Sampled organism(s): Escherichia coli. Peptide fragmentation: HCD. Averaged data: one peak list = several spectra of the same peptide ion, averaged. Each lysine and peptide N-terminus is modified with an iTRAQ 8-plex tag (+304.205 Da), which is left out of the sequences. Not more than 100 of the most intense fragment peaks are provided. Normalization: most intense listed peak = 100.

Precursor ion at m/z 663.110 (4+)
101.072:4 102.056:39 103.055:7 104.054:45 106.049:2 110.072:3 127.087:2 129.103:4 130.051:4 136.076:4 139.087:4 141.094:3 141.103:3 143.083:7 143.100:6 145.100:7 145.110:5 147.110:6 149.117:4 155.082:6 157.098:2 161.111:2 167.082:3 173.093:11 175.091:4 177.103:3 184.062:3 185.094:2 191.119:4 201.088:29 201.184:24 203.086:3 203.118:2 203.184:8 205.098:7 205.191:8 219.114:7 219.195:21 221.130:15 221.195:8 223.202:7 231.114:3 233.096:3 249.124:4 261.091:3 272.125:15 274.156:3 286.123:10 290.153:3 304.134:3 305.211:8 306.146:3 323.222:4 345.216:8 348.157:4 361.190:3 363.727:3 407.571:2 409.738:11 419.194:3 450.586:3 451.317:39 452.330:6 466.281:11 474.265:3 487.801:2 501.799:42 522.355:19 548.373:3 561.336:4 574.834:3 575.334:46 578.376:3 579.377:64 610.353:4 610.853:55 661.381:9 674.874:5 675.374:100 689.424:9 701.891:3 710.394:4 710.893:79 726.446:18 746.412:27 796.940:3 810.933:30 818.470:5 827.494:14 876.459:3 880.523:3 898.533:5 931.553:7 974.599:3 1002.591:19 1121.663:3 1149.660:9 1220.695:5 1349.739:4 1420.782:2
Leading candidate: RIDEIAFAEAAEMATFGAK
Confidence in the match: 0.99
Theoretical neutral mass: 2648.4093 Da
Explained intensity: 80%
Bond coverage: 16 of 18
Taxon: Escherichia coli
Interpreted peaks:
ion	m/z
y1	451.32
y2	522.36
y3	579.38
y4	726.45
y4++	363.73
y5	827.49
y6	898.53
b3	689.42
b3++	345.22
b4	818.47
b4++	409.74
b5	931.55
b5++	466.28
b6	1002.59
b6++	501.80
b7	1149.66
b7++	575.33
b8	1220.70
b8++	610.85
b9	1349.74
b9++	675.37
b10	1420.78
b10++	710.89
b11++	746.41
b12++	810.93
b13++	876.46
y6-H2O	880.52
b10-H2O++	701.89
a6	974.60
a7	1121.66
int AA	143.08
int AT-CO	145.10
int AT-H2O	155.08
int AT	173.09
int MA-CO	175.09
int FG-CO	177.10
int AF-CO	191.12
int AE	201.09
int MA	203.09
int FG	205.10
int AF	219.11
int TF-CO	221.13
int TF-H2O	231.11
int EM-CO	233.10
int TF	249.12
int EM	261.09
int AEA	272.13
int MAT-H2O	286.12
int AFA	290.15
int MAT	304.13
int TFG	306.15
int FAE	348.16
int AFAE	419.19
imm E	102.06
imm M	104.05
whole tag	305.21